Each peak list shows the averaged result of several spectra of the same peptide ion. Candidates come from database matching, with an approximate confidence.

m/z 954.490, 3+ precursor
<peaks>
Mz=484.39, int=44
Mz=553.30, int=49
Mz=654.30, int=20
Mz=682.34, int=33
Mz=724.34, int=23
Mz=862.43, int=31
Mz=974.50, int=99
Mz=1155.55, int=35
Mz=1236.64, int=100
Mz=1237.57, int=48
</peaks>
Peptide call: QPNFTEKLELPSLQDFGALLEEQSK (60%)
Peak assignments: 862.43 (b15-H2O²⁺ or b15-NH3²⁺), 974.50 (y9), 1236.64 (y11), 1237.57 (y11 13C)

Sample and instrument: Organism(s): Escherichia coli. Fragmentation mode: HCD. Fragment masses are of low resolution, good to about 0.5 m/z.